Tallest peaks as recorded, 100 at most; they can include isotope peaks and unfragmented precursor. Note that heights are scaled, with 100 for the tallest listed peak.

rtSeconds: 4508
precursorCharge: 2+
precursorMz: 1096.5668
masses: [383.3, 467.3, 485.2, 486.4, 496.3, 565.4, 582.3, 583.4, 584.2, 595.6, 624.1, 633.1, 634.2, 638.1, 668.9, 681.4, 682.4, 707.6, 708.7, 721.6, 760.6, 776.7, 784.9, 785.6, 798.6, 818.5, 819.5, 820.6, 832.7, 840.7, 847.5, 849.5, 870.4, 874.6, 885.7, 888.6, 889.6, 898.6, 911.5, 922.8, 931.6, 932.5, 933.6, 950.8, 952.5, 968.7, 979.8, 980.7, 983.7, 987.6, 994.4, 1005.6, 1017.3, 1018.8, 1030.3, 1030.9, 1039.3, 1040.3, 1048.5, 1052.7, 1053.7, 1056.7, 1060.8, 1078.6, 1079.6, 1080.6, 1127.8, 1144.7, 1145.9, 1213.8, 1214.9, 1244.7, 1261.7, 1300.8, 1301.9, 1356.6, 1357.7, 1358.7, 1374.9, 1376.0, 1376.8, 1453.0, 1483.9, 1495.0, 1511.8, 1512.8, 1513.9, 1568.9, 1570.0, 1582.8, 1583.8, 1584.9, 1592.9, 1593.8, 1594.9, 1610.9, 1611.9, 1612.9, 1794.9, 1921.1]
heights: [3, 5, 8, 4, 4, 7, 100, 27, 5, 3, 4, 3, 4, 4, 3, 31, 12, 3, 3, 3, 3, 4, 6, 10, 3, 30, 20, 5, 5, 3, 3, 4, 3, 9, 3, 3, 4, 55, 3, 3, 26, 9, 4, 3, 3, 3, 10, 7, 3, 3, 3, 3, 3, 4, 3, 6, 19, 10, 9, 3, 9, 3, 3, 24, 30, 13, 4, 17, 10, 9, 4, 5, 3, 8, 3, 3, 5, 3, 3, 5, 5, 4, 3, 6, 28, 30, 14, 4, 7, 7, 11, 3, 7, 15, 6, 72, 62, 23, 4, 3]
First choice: FSYPEGPNGVNVLHVPVNRP
Reliability: secure, 99%
Chemical formula: C100H150N28O28
Monoisotopic mass: 2191.1174 Da
Ions assigned:
y4+: 485.2
y5-NH3+: 565.4
y5+: 582.3
y5+ isotope: 583.4
y6+: 681.4
y6+ isotope: 682.4
y7+: 818.5
y7+ isotope: 819.5
y16++: 849.5
b8-H2O+: 874.6
y8+: 931.6
y18++: 979.8
b19++: 1039.3
b10+: 1048.5
y10+: 1144.7
y10+ isotope: 1145.9
b12+: 1261.7
y12+: 1300.8
y12+ isotope: 1301.9
b13-H2O+: 1356.6
b13-NH3+: 1357.7
b13-NH3+ isotope: 1358.7
y14+: 1511.8
y14+ isotope: 1512.8
y15+: 1568.9
b15-H2O+: 1592.9
b15-NH3+: 1593.8
b15-NH3+ isotope: 1594.9
b15+: 1610.9
b15+ isotope: 1611.9
y17+: 1794.9
b18+: 1921.1

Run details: The specimen is from Myxococcus xanthus DK 1622. Experimental condition: strain: DK1622; material: colony cells from interaction zone; medium: CTT agar (1.5%); pairing: wild type with wild type (non-boundary); genotype: wild type. Proteolytic enzyme: trypsin. The fragmentation method was CID, and the measurements were made on LTQ Orbitrap Velos. Fragment m/z values are accurate only to about 0.5.